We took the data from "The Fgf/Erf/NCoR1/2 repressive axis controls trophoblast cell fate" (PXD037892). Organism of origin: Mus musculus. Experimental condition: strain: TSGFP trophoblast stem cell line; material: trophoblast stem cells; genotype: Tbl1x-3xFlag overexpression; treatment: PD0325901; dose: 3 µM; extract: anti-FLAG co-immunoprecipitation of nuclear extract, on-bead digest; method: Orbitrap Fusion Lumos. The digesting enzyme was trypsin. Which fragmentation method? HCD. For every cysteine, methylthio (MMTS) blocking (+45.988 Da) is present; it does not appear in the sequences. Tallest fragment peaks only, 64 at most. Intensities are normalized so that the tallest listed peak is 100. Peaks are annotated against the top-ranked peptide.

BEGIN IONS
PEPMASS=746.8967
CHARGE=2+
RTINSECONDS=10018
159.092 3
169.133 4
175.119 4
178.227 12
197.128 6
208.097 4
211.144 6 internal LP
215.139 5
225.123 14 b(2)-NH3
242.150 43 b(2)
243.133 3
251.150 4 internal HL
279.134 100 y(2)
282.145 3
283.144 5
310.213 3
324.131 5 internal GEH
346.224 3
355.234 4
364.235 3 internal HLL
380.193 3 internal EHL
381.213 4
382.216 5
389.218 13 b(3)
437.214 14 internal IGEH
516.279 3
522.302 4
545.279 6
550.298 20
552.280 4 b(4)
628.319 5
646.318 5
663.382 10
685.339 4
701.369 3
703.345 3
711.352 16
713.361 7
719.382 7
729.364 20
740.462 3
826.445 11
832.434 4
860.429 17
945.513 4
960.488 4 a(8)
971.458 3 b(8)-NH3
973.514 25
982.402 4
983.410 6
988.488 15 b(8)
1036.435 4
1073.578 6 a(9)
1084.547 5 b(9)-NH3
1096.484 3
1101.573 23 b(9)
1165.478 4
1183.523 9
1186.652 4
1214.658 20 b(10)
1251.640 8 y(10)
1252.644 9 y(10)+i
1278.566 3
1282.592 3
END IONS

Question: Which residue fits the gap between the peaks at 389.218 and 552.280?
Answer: Spacing 163.062 -> tyrosine (Y), residue mass 163.063.

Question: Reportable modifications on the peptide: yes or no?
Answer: No, there is none to report.

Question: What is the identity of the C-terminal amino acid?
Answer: The residue is tyrosine (Y).

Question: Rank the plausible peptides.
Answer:
* LQFYIGEHLLPY [99%]